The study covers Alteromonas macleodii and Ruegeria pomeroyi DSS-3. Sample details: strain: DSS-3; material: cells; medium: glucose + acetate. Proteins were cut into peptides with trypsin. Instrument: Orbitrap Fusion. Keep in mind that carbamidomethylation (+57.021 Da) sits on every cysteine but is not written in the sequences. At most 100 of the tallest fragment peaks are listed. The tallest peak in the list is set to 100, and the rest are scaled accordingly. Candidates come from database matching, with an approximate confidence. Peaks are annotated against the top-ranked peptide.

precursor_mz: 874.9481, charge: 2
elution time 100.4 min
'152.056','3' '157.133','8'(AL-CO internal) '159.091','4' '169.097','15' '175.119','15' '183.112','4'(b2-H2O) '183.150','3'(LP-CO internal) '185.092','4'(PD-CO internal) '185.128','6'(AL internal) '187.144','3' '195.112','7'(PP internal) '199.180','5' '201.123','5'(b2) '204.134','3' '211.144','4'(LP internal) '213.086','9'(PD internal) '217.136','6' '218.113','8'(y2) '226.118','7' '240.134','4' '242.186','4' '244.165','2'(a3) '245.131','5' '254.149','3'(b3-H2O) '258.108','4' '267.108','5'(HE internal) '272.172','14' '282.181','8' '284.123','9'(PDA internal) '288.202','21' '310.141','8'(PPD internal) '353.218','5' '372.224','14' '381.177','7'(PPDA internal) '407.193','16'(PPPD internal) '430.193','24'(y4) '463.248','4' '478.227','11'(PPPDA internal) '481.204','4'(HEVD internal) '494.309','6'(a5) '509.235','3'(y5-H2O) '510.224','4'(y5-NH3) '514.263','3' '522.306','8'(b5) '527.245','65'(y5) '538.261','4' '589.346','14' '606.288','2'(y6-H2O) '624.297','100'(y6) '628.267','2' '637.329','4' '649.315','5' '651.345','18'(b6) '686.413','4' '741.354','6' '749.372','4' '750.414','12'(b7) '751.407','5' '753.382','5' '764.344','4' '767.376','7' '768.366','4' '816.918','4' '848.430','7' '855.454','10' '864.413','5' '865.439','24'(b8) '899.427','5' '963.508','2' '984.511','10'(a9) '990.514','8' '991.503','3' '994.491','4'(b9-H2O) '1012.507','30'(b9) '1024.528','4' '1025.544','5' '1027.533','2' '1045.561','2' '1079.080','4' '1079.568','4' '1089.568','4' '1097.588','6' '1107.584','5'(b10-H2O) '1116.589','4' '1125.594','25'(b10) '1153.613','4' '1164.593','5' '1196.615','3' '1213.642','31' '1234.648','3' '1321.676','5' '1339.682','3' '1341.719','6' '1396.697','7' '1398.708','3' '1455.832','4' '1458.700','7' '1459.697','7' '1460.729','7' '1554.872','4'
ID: ISALHEVDFLPPPDAQ
Est. probability: 0.99
PTMs: none | Precursor error: +2.0 ppm | Share of listed intensity explained: 54% | Bonds covered: 10 of 15 | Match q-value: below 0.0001 | Observed mass: 1747.882 Da | Stretches of unproven order: I1-S2, A3-H5, P13-D14, A15-Q16
Probably co-isolated: LREDILDLGQADGHVLIDGETGTGK (3+), giving 204.134 y2, 463.248 y5, 514.263 b4, 649.315 y7, 764.344 y8, 855.454 b7, 990.514 y10, 1153.613 b10, 1339.682 b12, 1396.697 b13